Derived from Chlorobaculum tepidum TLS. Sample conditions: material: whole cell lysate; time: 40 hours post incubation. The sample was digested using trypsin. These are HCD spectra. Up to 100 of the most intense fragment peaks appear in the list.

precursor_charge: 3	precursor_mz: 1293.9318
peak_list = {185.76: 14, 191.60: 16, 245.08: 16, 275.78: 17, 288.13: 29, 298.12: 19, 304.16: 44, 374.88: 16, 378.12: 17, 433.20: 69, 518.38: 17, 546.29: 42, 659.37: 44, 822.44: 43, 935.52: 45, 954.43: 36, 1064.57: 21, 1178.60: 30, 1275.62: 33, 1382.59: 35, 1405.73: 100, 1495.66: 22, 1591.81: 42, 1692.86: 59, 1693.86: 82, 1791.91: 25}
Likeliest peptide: MAGTLDLDHPSDEIGDEEYVTWLNNELYLIEER, 0.90
Elemental formula: C170H255N41O61S | Theoretical neutral mass: 3878.7833 Da | Intensity explained: 87% | Backbone bonds with an ion: 15 of 32 | Source protein: magnesium chelatase (bchH-1, Q8KB39) | Precursor neutral mass: 3878.774 Da | Residues the ladder does not order: M1-H9, P10-E13, G15-Y19, L23-N24, E32-R33
Marked peaks: 1405.73 [y_11], 1693.86 [y_13 isotope], 433.20 [y_3], 1692.86 [y_13], 935.52 [y_7], 304.16 [y_2], 659.37 [y_5], 822.44 [y_6], 546.29 [y_4], 1591.81 [y_12], 954.43 [b_9], 1382.59 [b_13], 1275.62 [y_10-NH3], 1178.60 [y_9], 288.13 [int(TW)], 1791.91 [y_14], 1495.66 [b_14], 1064.57 [y_8], 245.08 [int(DE)]